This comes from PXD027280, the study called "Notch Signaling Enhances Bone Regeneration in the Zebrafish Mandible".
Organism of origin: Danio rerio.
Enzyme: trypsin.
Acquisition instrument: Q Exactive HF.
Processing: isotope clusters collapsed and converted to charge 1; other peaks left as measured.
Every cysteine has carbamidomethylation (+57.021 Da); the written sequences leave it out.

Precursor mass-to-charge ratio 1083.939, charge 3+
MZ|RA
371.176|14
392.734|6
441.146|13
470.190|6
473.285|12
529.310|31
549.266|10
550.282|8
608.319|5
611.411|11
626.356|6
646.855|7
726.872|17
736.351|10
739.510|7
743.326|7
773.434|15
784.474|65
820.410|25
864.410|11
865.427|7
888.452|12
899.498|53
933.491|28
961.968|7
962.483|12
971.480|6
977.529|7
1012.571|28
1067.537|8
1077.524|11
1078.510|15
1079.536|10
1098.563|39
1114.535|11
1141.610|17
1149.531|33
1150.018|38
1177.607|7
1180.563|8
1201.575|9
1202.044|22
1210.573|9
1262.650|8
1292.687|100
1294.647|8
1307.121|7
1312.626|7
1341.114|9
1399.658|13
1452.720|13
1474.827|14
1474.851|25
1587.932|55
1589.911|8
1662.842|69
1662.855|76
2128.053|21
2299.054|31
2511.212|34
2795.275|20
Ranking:
1) LLGTLLKPPSPELDLPLCPYVIGLTGGSGSGK 90%
Mods: only the fixed ones
Molecular formula: C148H245N35O44S
Monoisotopic mass: 3248.7730 Da
Matched intensity: 33%
Cleavages seen: 9 of 31
Protein: Bifunctional coenzyme A synthase (coasy, Q66HW0)
Protein's organism: Danio rerio
Measured neutral mass: 3248.795 Da
Residues the ladder does not order: L1-L6, P8-D14, P16-L17, P19-V21, G23-T25, G26-K32
Peaks accounted for:
- y(7), 549.27
- y(10), 820.41
- y(11), 933.49
- y(14), 1292.69
- y(14)++, 646.86
- y(15), 1452.72
- y(15)++, 726.87
- y(17), 1662.86
- b(6), 611.41
- b(7), 739.51
- b(14), 1474.85
- b(15), 1587.93
- y(13)-H2O, 1177.61
- PLC internal, 371.18